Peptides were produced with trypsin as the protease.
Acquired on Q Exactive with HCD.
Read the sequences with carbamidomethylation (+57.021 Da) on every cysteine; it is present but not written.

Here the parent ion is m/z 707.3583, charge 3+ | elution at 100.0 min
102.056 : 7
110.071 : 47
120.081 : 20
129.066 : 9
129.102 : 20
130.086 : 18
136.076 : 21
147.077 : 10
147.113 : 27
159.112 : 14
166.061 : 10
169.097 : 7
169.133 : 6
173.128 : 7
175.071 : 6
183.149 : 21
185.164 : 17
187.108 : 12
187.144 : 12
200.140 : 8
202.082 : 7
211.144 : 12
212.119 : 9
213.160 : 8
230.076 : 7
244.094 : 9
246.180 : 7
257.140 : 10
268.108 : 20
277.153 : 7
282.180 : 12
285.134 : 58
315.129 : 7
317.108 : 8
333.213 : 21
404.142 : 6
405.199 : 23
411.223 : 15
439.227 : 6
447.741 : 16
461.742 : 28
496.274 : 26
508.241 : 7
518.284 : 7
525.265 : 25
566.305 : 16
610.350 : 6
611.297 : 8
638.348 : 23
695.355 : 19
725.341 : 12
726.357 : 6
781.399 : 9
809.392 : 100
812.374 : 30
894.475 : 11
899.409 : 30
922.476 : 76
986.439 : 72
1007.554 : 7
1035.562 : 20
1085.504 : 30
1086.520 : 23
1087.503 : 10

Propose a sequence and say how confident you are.
FHPLAENILVSSSNDYSVK
Posterior probability: 99%

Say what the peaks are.
m/z 809.392: b7
m/z 922.476: b8
m/z 986.439: y9
m/z 285.134: b2
m/z 110.071: imm H
m/z 1085.504: y10
m/z 812.374: y7
m/z 899.409: y8
m/z 461.742: b8++
m/z 147.113: y1
m/z 496.274: y4
m/z 525.265: internal PLAEN
m/z 405.199: b7++
m/z 638.348: internal PLAENI
m/z 333.213: y3
m/z 136.076: imm Y
m/z 183.149: internal PL-CO
m/z 1035.562: b9
m/z 129.102: y1-H2O
m/z 120.081: imm F
m/z 695.355: b6
m/z 130.086: y1-NH3
m/z 185.164: internal LV-CO
m/z 566.305: b5
m/z 411.223: internal PLAE
m/z 159.112: internal VS-CO
m/z 282.180: internal PLA
m/z 725.341: y6
m/z 187.108: internal VS
m/z 211.144: internal PL
m/z 894.475: a8
m/z 147.077: internal SS-CO
m/z 257.140: a2
m/z 244.094: internal EN
m/z 781.399: a7
m/z 213.160: internal LV
m/z 611.297: y5
m/z 317.108: internal SND
m/z 246.180: y2
m/z 518.284: b9++
m/z 102.056: imm E
m/z 202.082: internal SN
m/z 169.097: internal VS-H2O
m/z 230.076: internal ND
m/z 315.129: internal AEN
m/z 404.142: internal SSND
m/z 175.071: internal SS

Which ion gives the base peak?
The peak at m/z 809.392 is b7: the first 7 residues (FHPLAEN), charge 1+.

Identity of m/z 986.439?
The ion y9 gives the peak at m/z 986.439; it corresponds to the last 9 residues (SSSNDYSVK), charge 1+.

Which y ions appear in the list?
y1, y2, y3, y4, y5, y6, y7, y8, y9 and y10.

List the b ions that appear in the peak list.
b2, b5, b6, b7, b8 and b9.